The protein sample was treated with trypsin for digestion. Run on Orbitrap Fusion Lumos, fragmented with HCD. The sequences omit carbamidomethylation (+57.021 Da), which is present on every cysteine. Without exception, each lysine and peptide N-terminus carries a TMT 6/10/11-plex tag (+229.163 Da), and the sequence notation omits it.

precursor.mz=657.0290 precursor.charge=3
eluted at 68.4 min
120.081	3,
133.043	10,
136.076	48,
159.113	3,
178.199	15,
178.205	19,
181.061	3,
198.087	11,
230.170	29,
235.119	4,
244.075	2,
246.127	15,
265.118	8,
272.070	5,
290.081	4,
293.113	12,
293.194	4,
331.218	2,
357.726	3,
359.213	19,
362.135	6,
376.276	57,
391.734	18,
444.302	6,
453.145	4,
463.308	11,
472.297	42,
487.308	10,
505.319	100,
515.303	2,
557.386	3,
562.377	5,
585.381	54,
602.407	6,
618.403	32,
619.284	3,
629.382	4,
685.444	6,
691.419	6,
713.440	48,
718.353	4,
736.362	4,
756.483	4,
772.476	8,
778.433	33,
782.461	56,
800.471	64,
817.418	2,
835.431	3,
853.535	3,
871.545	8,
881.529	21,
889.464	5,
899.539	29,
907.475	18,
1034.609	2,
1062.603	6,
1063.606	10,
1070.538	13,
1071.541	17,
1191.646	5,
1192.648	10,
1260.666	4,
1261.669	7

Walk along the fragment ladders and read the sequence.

The precursor appears at m/z 657.0290 with charge 3+; its neutral mass is 1968.065 Da.

From a start of water plus a proton (19.018), the y ions read from the C-terminal end:
y1 376.276: +357.258 = K(+229.16)
y2 505.319: +129.043 = E
y3 618.403: +113.084 = L/I
y4 778.433: +160.030 = C(+57.02)
y5 907.475: +129.042 = E
y6 1070.538: +163.063 = Y
From the last y ion to the whole peptide (MH+): 898.53 = a gap of unknown composition

b ladder, read from the N-terminal end, beginning with a proton (1.007):
b1 359.213: +358.206 = E with the terminal +229.16
b2 472.297: +113.084 = L/I
b3 585.381: +113.084 = L/I
b4 713.440: +128.059 = Q
b5 800.471: +87.031 = S
b6 899.539: +99.068 = V
b7 1062.603: +163.064 = Y
b8 1191.646: +129.043 = E

The matching sequence is EILQSVYECIEK, which has a calculated mass of 1968.064 Da. Caveat: nothing in these steps tells L from I.

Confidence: 99%
Labelled peaks: y_2 (505.319); b_5 (800.471); y_1 (376.276); b_5-H2O (782.461); b_3 (585.381); b_4 (713.440); Y immonium (136.076); b_2 (472.297); y_4 (778.433); y_3 (618.403); cleaved tag (230.170); b_6 (899.539); b_6-H2O (881.529); b_1 (359.213); y_5 (907.475); y_6 13C (1071.541); y_6 (1070.538); int(YE) (293.113); y_2-H2O (487.308); C(cam) immonium (133.043); int(YE-CO) (265.118); a_6 (871.545); a_5 (772.476); a_2 (444.302); b_7 (1062.603); a_4 (685.444); y_5-H2O (889.464); b_8 (1191.646); int(EC-H2O) (272.070); int(YEC) (453.145); int(EC) (290.081); a_3 (557.386); a_1 (331.218); a_7 (1034.609)